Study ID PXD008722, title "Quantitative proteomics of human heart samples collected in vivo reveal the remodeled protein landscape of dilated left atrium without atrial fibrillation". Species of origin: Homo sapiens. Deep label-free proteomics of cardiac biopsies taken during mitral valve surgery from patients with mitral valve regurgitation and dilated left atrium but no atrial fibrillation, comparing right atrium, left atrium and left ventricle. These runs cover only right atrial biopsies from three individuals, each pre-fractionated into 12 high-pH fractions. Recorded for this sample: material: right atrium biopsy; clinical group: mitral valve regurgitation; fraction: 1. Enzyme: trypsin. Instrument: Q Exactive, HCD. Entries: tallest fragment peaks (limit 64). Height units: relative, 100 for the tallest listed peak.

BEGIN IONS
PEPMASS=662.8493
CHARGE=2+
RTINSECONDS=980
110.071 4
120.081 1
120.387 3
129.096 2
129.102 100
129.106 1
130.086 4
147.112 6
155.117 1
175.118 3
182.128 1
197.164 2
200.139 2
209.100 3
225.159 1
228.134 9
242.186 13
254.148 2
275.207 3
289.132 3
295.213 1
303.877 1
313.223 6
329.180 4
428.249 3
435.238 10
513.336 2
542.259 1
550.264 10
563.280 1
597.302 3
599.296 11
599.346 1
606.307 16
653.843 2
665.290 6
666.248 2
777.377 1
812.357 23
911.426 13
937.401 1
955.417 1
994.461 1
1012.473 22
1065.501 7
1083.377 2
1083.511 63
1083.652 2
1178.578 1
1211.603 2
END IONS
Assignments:
147.112 y(1)
275.207 y(2)
435.238 y(3)
550.264 y(4)
665.290 y(5)
812.357 y(6)
911.426 y(7)
1012.473 y(8)
1083.511 y(9)
542.259 y(9)²⁺
1211.603 y(10)
606.307 y(10)²⁺
242.186 b(2)
313.223 b(3)
513.336 b(5)
1178.578 b(10)
129.102 y(1)-H2O
130.086 y(1)-NH3
994.461 y(8)-H2O
1065.501 y(9)-H2O
597.302 y(10)-H2O²⁺
225.159 b(2)-NH3
295.213 b(3)-H2O
653.843 parent-H2O²⁺
200.139 internal KA
289.132 internal C(cam)K
120.081 imm. F
Top candidate: IKATVFDDC(cam)KK
Confidence: high
Alternative assignments: none
Mods: carbamidomethylation on C9
Elemental formula: C58H97N15O18S
Precursor mass error: -1.2 ppm
Cleavages seen: 10 of 10